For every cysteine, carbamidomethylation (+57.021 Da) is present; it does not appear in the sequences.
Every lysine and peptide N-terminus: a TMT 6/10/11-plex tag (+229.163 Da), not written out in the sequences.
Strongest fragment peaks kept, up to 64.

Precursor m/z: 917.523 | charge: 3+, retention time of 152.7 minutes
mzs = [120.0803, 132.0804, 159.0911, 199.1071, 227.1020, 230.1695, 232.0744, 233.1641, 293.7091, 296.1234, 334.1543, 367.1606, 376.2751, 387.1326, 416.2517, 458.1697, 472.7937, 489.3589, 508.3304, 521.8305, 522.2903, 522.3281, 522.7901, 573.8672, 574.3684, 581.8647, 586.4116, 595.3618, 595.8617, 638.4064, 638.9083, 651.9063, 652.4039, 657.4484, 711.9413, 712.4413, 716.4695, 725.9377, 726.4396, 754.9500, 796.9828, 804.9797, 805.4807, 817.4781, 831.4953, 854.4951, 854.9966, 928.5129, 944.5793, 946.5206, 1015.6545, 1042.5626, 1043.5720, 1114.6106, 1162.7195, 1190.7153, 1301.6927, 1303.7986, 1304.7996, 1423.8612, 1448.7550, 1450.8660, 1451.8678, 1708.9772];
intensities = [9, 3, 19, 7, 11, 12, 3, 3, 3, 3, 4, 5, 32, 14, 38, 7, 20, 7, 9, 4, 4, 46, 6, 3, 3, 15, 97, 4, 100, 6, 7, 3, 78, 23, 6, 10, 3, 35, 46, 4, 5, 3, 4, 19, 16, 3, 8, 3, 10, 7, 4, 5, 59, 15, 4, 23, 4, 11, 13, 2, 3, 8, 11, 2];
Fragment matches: b6²⁺ at 595.8617; y3 at 586.4116; b7²⁺ at 652.4039; y7 at 1043.5720; b5²⁺ at 522.3281; b8²⁺ iso1 at 726.4396; b3²⁺ at 416.2517; b8²⁺ at 725.9377; y1 at 376.2751; y4 at 657.4484; b6 at 1190.7153; b4²⁺ at 472.7937; immonium W at 159.0911; y5 at 817.4781; b3 at 831.4953; y8 at 1114.6106; PEC internal at 387.1326; b7 iso1 at 1304.7996; cleaved tag at 230.1695; b7 at 1303.7986; b8 iso1 at 1451.8678; PE internal at 227.1020; b4 at 944.5793; immonium F at 120.0803; b8 at 1450.8660; APEC internal at 458.1697; PE-CO internal at 199.1071; y6 at 946.5206; y2 at 489.3589; a6 at 1162.7195; FW internal at 334.1543; y7²⁺ at 522.2903; y3²⁺ at 293.7091; b10²⁺ at 854.4951; b2 at 716.4695; y6-H2O at 928.5129; CA internal at 232.0744
ID: KEDLVFIFWAPECAPLK
Conf.: confident, 99%
Modifications: only the fixed ones
Molecular formula: C123[13C]12H207N24[15N]3O31S
Monoisotopic mass: 2749.5486 Da
Bonds covered: 15 of 16
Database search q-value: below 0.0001
Protein match: ADF-H domain-containing protein (MANF, A0ABI7ZQ15)
Organism: Felis catus
Stretches of unproven order: K1-E2

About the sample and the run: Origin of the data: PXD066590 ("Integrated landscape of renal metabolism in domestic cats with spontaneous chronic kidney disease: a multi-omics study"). The origin of the sample is Felis catus. Sample conditions: material: kidney cortex. The enzyme used for digestion was trypsin. The data come from Orbitrap Fusion Lumos.